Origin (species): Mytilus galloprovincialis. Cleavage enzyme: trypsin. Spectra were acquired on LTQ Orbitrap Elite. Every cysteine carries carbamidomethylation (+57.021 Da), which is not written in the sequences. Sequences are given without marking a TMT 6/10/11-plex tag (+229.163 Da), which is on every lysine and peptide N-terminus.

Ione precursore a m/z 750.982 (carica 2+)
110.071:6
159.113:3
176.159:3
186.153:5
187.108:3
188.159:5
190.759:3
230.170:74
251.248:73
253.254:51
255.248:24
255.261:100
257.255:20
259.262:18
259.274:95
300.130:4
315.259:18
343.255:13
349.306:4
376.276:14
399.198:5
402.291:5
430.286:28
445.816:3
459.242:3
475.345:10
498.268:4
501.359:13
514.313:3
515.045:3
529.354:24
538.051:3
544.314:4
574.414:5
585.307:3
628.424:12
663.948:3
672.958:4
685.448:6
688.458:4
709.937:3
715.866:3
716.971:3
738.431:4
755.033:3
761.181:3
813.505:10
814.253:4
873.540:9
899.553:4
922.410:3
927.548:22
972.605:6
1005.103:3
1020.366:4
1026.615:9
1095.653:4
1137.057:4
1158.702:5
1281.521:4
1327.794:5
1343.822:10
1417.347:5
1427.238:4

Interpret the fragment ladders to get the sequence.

Precursor record: m/z 750.982 | charge 2+ | neutral mass 1499.949 Da.

With water plus a proton (19.018) as the starting point, the y ladder from the C-terminus reads:
y1 376.276: +357.258 = K(+229.16)
y2 475.345: +99.069 = V
y3 574.414: +99.069 = V
y4 688.458: +114.044 = N
y6 873.540: +185.082 = a mass that would fit A + N, or G + Q
y7 972.605: +99.065 = V
y 1158.702: +186.097 = a mass that would fit W, or S + V
From the last y ion to the whole peptide (MH+): 342.25 = L/I with the terminal +229.16

With a proton (1.007) as the starting point, the b ladder from the N-terminus reads:
b1 343.255: +342.248 = L/I with the terminal +229.16
b2 430.286: +87.031 = S
b3 529.354: +99.068 = V
b4 628.424: +99.070 = V
b5 685.448: +57.024 = G
b6 813.505: +128.057 = Q
b7 927.548: +114.043 = N
b8 1026.615: +99.067 = V
End of the b ladder to MH+ - H2O: 456.33 = a mass that would fit K(+229.16) + V

Assigned peptide ISVVGQNVVK, theoretical mass 1499.944 Da. These steps cannot tell L from I.

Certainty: 99%
Interpreted peaks: y1 +K = 376.276, y2 +V = 475.345, y3 +V = 574.414, y4 +N = 688.458, y6 +GQ = 873.540, y7 +V = 972.605, y9 +SV = 1158.702, b1 +I = 343.255, b2 +S = 430.286, b3 +V = 529.354, b4 +V = 628.424, b5 +G = 685.448, b6 +Q = 813.505, b7 +N = 927.548, b8 +V = 1026.615, a1 = 315.259, a2 = 402.291, a3 = 501.359, a7 = 899.553, internal-GQN = 300.130, internal-VGQN = 399.198, tag ion = 230.170